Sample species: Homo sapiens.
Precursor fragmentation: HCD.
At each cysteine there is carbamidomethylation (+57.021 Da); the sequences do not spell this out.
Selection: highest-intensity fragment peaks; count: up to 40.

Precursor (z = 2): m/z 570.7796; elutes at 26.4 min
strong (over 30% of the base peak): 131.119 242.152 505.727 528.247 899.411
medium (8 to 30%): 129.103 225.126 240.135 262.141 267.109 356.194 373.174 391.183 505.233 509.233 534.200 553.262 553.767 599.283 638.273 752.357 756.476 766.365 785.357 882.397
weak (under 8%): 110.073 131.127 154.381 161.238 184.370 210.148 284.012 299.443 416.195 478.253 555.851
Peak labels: 262.141 is y2 +KD; 391.183 is y3 +E; 528.247 is y4 +H; 599.283 is y5 +A; 785.357 is y6 +W; 899.411 is y7 +N; 242.152 is b2 +LQ; 356.194 is b3 +N; 373.174 is y3-H2O; 882.397 is y7-NH3; 505.233 is y8-H2O 2+; 505.727 is y8-NH3 2+; 225.126 is b2-NH3; 267.109 is HE internal; 110.073 is imm(H)
Best candidate: LQNWAHEKD, 99%
PTMs: none
Molecular formula: C50H73N15O16
Explained intensity: 61%
Cleavages seen: 6 of 8
Source protein: Vacuolar protein sorting-associated protein 11 homolog (VPS11, Q9H270)
Position in protein: 631-639
Residues the ladder does not order: L1-Q2, K8-D9